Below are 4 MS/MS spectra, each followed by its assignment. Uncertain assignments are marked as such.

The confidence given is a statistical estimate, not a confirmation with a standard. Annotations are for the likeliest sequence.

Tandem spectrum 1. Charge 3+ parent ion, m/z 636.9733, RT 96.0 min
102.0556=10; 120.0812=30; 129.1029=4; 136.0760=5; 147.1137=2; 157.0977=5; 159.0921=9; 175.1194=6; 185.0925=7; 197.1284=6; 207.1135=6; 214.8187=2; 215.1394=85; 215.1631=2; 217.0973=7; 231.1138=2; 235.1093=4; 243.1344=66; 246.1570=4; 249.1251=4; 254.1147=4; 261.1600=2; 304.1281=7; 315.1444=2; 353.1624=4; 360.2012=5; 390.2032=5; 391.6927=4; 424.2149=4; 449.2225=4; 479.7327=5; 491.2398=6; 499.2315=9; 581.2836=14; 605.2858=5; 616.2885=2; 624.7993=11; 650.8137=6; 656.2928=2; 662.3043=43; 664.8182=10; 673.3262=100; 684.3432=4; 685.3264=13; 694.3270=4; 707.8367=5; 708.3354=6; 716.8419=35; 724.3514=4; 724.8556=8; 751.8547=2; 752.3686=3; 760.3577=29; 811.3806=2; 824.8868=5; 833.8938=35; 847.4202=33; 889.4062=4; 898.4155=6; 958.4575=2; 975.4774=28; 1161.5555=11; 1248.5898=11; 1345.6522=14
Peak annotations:
| m/z | ion |
|---|---|
| 175.1194 | y1 |
| 246.1570 | y2 |
| 360.2012 | y3 |
| 491.2398 | y4 |
| 605.2858 | y5 |
| 662.3043 | y6 |
| 847.4202 | y7 |
| 424.2149 | y7^2 |
| 975.4774 | y8 |
| 1161.5555 | y9 |
| 581.2836 | y9^2 |
| 1248.5898 | y10 |
| 624.7993 | y10^2 |
| 1345.6522 | y11 |
| 673.3262 | y11^2 |
| 716.8419 | y12^2 |
| 760.3577 | y13^2 |
| 833.8938 | y14^2 |
| 898.4155 | y15^2 |
| 243.1344 | b2 |
| 390.2032 | b3 |
| 958.4575 | y8-NH3 |
| 479.7327 | y8-NH3^2 |
| 616.2885 | y10-NH3^2 |
| 664.8182 | y11-NH3^2 |
| 707.8367 | y12-H2O^2 |
| 708.3354 | y12-NH3^2 |
| 824.8868 | y14-H2O^2 |
| 889.4062 | y15-H2O^2 |
| 215.1394 | a2 |
| 157.0977 | int SP-CO |
| 185.0925 | int SP |
| 207.1135 | int FS-CO |
| 217.0973 | int FS-H2O |
| 235.1093 | int FS |
| 315.1444 | int WQ |
| 499.2315 | int PSWQ |
| 684.3432 | int PSWQK(+57.02) |
| 102.0556 | imm. E |
| 120.0812 | imm. F |
| 159.0921 | imm. W |
Likeliest peptide: LEFSSPSWQK(+57.02)GNMNAR [0.90]
Modifications: carbamidomethylation on K10
Explained intensity: 87%
Species: Gallus gallus

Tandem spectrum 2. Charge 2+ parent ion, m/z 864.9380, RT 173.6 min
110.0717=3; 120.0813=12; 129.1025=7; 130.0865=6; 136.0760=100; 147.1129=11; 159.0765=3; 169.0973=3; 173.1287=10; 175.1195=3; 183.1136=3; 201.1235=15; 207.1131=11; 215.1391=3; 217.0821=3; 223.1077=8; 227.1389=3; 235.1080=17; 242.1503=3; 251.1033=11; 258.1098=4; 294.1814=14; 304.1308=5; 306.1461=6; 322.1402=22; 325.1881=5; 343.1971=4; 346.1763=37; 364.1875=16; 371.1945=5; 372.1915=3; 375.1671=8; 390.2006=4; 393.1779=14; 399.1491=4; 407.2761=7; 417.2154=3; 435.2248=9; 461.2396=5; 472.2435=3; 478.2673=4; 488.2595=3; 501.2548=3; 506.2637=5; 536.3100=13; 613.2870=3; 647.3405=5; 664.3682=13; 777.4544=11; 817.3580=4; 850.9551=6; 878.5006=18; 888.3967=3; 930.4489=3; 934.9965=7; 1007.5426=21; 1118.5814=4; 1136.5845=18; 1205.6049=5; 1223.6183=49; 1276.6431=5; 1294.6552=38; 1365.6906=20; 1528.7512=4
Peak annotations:
| m/z | ion |
|---|---|
| 147.1129 | y1 |
| 294.1814 | y2 |
| 536.3100 | y4 |
| 664.3682 | y5 |
| 777.4544 | y6 |
| 878.5006 | y7 |
| 1007.5426 | y8 |
| 1136.5845 | y9 |
| 1223.6183 | y10 |
| 1294.6552 | y11 |
| 1365.6906 | y12 |
| 1528.7512 | y13 |
| 201.1235 | b2 |
| 364.1875 | b3 |
| 435.2248 | b4 |
| 506.2637 | b5 |
| 129.1025 | y1-H2O |
| 130.0865 | y1-NH3 |
| 647.3405 | y5-NH3 |
| 1118.5814 | y9-H2O |
| 1205.6049 | y10-H2O |
| 1276.6431 | y11-H2O |
| 183.1136 | b2-H2O |
| 346.1763 | b3-H2O |
| 417.2154 | b4-H2O |
| 173.1287 | a2 |
| 478.2673 | a5 |
| 159.0765 | int AS |
| 207.1131 | int YA-CO |
| 215.1391 | int TL |
| 217.0821 | int SE |
| 223.1077 | int SY-CO |
| 235.1080 | int YA |
| 242.1503 | int LQ |
| 251.1033 | int SY |
| 258.1098 | int QE |
| 304.1308 | int SYA-H2O |
| 306.1461 | int YAA |
| 322.1402 | int SYA |
| 325.1881 | int TLQ-H2O |
| 343.1971 | int TLQ |
| 371.1945 | int LQE |
| 372.1915 | int ELF-H2O |
| 390.2006 | int ELF |
| 393.1779 | int SYAA |
| 472.2435 | int ETLQ |
| 120.0813 | imm. F |
| 136.0760 | imm. Y |
Likeliest peptide: LSYAASEETLQELFK [0.99]
Modifications: none
Explained intensity: 90%
Species: Gallus gallus
Specificity: one end was not made by the enzyme

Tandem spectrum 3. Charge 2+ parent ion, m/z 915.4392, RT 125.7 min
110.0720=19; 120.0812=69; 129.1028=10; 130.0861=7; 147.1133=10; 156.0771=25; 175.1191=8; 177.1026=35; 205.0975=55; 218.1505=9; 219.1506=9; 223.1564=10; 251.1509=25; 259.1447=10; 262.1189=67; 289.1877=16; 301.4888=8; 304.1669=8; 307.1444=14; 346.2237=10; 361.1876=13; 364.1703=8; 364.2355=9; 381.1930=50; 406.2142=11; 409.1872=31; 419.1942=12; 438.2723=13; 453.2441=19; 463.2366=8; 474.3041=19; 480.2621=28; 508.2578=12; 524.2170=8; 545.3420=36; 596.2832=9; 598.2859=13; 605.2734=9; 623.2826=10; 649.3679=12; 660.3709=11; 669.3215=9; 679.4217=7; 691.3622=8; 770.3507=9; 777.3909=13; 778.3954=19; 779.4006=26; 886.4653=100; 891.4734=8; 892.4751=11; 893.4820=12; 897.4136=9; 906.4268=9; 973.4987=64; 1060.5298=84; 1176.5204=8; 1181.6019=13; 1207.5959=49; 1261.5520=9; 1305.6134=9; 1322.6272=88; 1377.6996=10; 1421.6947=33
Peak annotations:
| m/z | ion |
|---|---|
| 147.1133 | y1 |
| 218.1505 | y2 |
| 289.1877 | y3 |
| 474.3041 | y4 |
| 545.3420 | y5 |
| 660.3709 | y6 |
| 886.4653 | y8 |
| 973.4987 | y9 |
| 1060.5298 | y10 |
| 1207.5959 | y11 |
| 1322.6272 | y12 |
| 1421.6947 | y13 |
| 205.0975 | b2 |
| 262.1189 | b3 |
| 409.1872 | b4 |
| 508.2578 | b5 |
| 623.2826 | b6 |
| 770.3507 | b7 |
| 129.1028 | y1-H2O |
| 130.0861 | y1-NH3 |
| 605.2734 | b6-H2O |
| 177.1026 | a2 |
| 381.1930 | a4 |
| 480.2621 | a5 |
| 304.1669 | int GFV |
| 419.1942 | int GFVD |
| 598.2859 | int PEDAK(+57.02) |
| 669.3215 | int PEDAK(+57.02)A |
| 120.0812 | imm. F |
Likeliest peptide: GFGFVDFSSPEDAK(+57.02)AAK [0.90]
Modifications: carbamidomethylation on K14
Explained intensity: 70%
Species: Gallus gallus

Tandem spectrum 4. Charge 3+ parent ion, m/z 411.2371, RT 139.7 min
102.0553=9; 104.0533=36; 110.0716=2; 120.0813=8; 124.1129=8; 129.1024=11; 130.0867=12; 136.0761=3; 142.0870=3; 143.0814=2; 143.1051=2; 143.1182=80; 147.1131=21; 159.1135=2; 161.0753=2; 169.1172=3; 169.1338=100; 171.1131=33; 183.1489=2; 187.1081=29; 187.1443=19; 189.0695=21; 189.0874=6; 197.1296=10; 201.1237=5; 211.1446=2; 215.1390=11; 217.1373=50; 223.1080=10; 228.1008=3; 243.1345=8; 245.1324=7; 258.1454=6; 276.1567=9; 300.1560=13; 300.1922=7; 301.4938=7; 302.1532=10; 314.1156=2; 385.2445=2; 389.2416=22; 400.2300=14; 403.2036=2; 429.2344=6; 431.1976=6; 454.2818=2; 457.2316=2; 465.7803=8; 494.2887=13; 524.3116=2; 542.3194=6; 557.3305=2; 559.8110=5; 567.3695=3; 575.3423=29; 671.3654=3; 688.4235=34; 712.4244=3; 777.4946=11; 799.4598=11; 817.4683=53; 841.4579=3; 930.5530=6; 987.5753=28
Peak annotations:
| m/z | ion |
|---|---|
| 147.1131 | y1 |
| 276.1567 | y2 |
| 389.2416 | y3 |
| 575.3423 | y4 |
| 688.4235 | y5 |
| 817.4683 | y6 |
| 930.5530 | y7 |
| 465.7803 | y7^2 |
| 987.5753 | y8 |
| 494.2887 | y8^2 |
| 559.8110 | y9^2 |
| 245.1324 | b2 |
| 302.1532 | b3 |
| 129.1024 | y1-H2O |
| 130.0867 | y1-NH3 |
| 258.1454 | y2-H2O |
| 557.3305 | y4-H2O |
| 799.4598 | y6-H2O |
| 400.2300 | y6-H2O^2 |
| 217.1373 | a2 |
| 143.1182 | int GL-CO |
| 161.0753 | int MG-CO |
| 171.1131 | int GL |
| 189.0695 | int MG |
| 215.1390 | int LE-CO |
| 243.1345 | int LE |
| 300.1560 | int GLE |
| 300.1922 | int IK(+58.01) |
| 429.2344 | int EIK(+58.01) |
| 431.1976 | int MGLE |
| 542.3194 | int LEIK(+58.01) |
| 102.0553 | imm. E |
| 104.0533 | imm. M |
Likeliest peptide: LMGLEIK(+58.01)LEK [0.75]

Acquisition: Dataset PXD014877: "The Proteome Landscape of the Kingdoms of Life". Recorded for this sample: organism: Gallus gallus; fraction: high-pH fraction 7. Protease for the digest: trypsin. Run on Q Exactive, fragmented with HCD.